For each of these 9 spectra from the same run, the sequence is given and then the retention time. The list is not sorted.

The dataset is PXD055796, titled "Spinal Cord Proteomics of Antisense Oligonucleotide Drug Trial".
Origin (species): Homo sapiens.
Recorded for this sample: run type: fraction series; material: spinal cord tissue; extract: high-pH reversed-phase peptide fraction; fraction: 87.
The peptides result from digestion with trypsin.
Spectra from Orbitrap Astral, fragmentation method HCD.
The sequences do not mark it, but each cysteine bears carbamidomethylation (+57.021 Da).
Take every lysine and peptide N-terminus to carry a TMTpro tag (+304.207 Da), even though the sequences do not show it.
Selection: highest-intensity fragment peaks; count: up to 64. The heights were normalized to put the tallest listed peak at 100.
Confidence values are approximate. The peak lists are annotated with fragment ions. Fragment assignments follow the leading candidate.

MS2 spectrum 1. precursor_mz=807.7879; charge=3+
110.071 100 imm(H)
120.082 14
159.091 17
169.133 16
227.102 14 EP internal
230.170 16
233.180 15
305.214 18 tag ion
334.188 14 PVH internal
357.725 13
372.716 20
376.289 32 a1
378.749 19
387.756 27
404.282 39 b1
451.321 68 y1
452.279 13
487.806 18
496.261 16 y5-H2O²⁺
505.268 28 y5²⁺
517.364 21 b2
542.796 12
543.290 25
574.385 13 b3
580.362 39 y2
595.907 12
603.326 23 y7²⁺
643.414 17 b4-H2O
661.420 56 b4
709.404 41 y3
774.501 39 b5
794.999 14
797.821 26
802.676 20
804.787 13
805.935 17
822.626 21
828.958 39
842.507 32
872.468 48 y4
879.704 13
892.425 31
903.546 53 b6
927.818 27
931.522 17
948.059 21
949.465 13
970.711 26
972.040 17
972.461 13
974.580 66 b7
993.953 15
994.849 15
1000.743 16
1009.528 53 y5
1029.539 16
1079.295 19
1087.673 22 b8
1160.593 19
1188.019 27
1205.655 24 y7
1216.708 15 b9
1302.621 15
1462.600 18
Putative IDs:
1. VLGSLEALEPVHYEEK | 0.99
tR = 12.0 min

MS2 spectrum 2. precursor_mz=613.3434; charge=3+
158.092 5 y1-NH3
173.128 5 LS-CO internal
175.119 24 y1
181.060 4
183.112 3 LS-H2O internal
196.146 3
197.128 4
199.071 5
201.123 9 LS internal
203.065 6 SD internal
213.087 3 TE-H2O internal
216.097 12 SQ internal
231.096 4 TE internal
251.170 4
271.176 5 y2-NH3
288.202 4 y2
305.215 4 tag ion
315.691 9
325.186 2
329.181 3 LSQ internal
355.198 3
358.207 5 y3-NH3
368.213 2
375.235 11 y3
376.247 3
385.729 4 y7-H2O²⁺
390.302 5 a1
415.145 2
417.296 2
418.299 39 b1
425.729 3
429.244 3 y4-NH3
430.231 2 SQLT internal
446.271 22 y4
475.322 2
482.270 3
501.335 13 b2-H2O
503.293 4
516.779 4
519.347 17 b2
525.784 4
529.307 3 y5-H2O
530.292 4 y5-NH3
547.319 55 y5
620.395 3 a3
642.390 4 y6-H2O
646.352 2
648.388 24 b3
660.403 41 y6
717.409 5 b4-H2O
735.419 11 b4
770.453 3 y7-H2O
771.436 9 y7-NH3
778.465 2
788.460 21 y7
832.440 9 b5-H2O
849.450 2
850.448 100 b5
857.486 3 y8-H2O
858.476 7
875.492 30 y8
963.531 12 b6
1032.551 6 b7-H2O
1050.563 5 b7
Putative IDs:
1. ITESDLSQLTASIR | 0.99
tR = 11.1 min

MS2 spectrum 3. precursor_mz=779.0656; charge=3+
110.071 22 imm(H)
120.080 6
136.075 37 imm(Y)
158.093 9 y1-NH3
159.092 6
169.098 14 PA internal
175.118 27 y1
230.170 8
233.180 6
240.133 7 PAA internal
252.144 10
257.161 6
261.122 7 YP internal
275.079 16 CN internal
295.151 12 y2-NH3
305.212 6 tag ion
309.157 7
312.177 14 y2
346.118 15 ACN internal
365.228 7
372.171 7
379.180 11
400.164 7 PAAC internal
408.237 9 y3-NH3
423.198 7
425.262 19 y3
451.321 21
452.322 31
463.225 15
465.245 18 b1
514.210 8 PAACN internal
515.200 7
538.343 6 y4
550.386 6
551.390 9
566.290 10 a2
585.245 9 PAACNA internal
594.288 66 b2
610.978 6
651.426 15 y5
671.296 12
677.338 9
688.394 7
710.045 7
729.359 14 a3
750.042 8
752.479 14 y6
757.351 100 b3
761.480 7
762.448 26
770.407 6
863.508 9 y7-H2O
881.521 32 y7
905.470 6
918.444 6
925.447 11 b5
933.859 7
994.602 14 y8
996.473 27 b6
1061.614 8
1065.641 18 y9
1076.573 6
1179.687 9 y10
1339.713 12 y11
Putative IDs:
1. CEYPAACNALETLLIHR | 0.99
tR = 11.2 min

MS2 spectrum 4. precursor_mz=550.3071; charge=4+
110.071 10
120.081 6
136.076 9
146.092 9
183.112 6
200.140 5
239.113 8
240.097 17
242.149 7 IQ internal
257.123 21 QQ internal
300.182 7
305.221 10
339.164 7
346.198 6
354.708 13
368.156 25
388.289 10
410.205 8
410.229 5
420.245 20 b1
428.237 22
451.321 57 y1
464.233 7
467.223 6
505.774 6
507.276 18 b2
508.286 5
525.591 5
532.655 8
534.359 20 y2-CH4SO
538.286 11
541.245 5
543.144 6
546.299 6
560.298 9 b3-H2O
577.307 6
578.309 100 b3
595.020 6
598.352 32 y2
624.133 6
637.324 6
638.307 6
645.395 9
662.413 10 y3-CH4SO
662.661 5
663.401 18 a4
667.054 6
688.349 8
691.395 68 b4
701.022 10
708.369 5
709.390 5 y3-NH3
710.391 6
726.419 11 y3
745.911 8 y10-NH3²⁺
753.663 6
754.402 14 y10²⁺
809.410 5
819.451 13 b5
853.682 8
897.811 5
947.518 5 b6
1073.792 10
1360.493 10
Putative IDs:
1. DSAIQQQVANLQM(+15.99)K | 0.99
tR = 6.9 min

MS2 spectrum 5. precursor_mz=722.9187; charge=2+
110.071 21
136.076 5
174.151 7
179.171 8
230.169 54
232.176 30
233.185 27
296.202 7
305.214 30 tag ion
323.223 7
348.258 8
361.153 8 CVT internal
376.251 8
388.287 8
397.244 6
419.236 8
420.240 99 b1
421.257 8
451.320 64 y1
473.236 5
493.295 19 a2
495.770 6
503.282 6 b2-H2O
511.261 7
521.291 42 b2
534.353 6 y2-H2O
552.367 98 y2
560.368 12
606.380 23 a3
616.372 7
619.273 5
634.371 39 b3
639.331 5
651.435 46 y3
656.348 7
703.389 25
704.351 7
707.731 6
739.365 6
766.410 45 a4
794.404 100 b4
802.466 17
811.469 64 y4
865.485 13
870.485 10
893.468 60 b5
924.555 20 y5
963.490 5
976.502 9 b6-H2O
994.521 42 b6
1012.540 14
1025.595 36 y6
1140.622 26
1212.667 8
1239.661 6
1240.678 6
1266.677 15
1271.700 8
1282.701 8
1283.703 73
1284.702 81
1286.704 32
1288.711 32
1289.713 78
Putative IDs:
1. DTLCVTK | 0.99
tR = 4.3 min

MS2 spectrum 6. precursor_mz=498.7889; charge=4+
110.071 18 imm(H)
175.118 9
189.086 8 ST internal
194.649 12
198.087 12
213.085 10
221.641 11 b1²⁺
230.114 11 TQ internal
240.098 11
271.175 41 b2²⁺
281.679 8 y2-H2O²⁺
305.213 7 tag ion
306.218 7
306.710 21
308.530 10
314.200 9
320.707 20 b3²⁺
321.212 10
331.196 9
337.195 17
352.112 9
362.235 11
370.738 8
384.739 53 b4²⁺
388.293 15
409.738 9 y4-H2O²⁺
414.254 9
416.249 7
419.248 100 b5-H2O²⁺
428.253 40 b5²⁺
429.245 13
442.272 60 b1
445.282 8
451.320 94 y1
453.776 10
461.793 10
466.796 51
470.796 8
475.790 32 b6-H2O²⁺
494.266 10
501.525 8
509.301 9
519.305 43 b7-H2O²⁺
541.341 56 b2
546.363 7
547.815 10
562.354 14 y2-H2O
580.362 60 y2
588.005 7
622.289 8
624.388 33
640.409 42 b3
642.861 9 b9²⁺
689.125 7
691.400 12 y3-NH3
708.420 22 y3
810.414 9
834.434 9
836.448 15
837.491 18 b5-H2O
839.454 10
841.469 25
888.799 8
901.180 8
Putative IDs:
1. HVVQSISTQQEK | 0.99
tR = 2.1 min

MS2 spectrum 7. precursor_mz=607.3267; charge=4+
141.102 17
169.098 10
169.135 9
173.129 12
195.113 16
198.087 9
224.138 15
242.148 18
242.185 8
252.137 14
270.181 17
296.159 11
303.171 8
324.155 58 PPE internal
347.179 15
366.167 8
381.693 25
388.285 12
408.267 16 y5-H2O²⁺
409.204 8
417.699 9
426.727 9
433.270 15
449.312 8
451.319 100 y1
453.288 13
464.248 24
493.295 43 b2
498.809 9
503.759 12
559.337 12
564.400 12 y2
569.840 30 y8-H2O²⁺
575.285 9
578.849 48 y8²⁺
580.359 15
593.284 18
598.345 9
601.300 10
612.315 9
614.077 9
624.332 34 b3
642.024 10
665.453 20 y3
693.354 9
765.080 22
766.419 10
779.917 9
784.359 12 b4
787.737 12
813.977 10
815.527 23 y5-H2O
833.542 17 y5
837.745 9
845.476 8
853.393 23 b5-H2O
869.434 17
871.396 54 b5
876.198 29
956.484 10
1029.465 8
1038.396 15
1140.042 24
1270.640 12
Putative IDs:
1. TSMCSIQSAPPEPATLK | 0.99
tR = 7.3 min

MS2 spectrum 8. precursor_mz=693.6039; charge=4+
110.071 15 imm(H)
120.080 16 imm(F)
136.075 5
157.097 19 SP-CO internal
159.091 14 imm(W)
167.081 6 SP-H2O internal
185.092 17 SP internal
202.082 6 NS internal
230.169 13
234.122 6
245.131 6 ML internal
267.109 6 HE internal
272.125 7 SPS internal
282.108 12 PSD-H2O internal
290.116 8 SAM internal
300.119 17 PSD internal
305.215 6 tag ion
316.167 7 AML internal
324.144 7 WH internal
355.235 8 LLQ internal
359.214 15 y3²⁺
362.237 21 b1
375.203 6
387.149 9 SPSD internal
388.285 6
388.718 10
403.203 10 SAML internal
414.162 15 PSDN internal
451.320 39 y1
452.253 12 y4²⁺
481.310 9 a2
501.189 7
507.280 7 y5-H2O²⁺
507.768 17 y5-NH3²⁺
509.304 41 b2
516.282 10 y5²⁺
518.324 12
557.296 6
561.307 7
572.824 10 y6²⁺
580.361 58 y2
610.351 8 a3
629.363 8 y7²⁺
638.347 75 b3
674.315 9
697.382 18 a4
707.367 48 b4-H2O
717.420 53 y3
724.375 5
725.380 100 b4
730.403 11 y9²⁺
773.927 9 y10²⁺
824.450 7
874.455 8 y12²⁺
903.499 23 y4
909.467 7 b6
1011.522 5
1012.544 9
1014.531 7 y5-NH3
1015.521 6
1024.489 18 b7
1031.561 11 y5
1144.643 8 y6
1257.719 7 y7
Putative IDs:
1. GFESPSDNSSAMLLQWHEK | 0.99
tR = 9.3 min

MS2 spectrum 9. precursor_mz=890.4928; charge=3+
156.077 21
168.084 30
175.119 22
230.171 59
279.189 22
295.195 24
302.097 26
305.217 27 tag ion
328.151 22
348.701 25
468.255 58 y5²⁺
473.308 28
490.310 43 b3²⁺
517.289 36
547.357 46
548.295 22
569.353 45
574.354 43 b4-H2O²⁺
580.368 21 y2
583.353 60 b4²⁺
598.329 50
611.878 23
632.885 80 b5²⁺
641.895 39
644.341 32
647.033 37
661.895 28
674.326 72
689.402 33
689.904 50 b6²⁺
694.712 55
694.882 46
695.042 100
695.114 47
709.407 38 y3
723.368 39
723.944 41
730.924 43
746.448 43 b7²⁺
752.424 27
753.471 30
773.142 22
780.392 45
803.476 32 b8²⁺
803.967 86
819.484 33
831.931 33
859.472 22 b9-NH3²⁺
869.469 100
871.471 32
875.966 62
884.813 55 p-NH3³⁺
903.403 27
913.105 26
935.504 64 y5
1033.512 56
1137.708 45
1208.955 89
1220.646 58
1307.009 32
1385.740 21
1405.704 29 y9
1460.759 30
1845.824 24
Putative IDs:
1. KNQWVNLNEPEEEK | 0.99
tR = 6.0 min